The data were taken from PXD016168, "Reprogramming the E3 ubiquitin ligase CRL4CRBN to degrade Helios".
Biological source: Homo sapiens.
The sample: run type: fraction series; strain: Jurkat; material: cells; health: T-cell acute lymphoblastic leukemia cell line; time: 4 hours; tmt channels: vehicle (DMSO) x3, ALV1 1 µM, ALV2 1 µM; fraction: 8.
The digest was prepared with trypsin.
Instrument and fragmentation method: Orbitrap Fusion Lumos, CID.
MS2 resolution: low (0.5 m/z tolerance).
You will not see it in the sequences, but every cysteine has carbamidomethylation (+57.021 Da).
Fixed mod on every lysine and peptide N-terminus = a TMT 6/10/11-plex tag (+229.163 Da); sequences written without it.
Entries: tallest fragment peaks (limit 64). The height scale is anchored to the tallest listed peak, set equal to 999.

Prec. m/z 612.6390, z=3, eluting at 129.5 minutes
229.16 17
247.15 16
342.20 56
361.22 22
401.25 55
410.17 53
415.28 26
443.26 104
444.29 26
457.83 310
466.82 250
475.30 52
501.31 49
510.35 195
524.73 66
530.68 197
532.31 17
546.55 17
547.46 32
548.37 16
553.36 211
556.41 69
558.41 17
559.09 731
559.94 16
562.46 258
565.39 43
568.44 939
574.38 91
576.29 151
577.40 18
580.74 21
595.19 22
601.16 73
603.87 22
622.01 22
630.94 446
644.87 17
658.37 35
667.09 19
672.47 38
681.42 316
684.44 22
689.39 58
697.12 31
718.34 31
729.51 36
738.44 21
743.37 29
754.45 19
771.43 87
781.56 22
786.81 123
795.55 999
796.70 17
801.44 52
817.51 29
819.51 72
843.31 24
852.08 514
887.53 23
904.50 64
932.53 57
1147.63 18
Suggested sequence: ACADATLSQITNNID
Match confidence: almost certain, 99%
Mods: only the fixed ones; Theoretical neutral mass: 1834.8934 Da; Mass error: +1.0 ppm; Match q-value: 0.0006; From protein: Guanine nucleotide-binding protein G(I)/G(S)/G(T) subunit beta-1 (GNB1, P62873); Organism: Homo sapiens; Observed mass: 1834.895 Da; Peptide ends: one end was not made by the enzyme; Order not shown by the fragments: A1-A3, D4-A5
Identified fragments: 247.15 [y2], 361.22 [y3], 443.26 [b2-H2O], 444.29 [b2-H2O isotope], 457.83 [b7-H2O++], 466.82 [b7++], 475.30 [y4], 501.31 [b8-H2O++], 510.35 [b8++], 532.31 [b3], 565.39 [b9-H2O++], 574.38 [b9++], 576.29 [y5], 577.40 [y5 isotope], 622.01 [b10-H2O++], 630.94 [b10++], 681.42 [b11++], 689.39 [y6], 718.34 [b5], 729.51 [b12-H2O++], 738.44 [b12++], 786.81 [b13-H2O++ or b13-NH3++], 795.55 [b13++], 801.44 [b6-H2O], 817.51 [y7], 819.51 [b6], 852.08 [b14++], 904.50 [y8], 932.53 [b7], 1147.63 [b9]